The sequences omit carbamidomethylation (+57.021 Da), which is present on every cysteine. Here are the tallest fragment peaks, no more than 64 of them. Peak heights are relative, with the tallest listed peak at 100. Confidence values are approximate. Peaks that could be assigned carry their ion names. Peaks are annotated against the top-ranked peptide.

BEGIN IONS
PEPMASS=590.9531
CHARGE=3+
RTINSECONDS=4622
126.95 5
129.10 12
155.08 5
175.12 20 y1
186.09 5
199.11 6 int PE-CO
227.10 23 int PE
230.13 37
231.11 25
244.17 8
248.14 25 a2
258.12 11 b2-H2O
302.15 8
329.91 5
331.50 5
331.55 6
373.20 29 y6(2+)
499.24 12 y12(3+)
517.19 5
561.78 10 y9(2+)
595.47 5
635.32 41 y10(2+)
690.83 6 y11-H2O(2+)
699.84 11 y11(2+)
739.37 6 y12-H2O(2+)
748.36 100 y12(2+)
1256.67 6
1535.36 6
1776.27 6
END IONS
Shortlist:
1) QFPEFTFEPSETRR	probable
Mods: none; Formula: C80H115N21O25; Error: +0.1 ppm; Bond coverage: 6 of 13; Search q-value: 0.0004; From protein: Sulfate adenylyltransferase (sat, O34764); Taxon: Bacillus subtilis; Observed mass: 1769.837 Da; Order not fixed by the main ion series: Q1-F2, T6-E8, P9-R13

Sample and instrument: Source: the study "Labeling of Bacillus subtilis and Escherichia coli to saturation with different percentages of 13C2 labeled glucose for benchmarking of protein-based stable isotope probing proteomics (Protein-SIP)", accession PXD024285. Organisms in this study: Escherichia coli and Bacillus subtilis subsp. subtilis 6051-HGW. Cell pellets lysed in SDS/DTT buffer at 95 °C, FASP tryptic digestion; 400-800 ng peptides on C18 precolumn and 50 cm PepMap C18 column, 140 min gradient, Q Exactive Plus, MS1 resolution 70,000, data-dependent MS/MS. Protease for the digest: trypsin. Instrument and fragmentation method: Q Exactive Plus, HCD.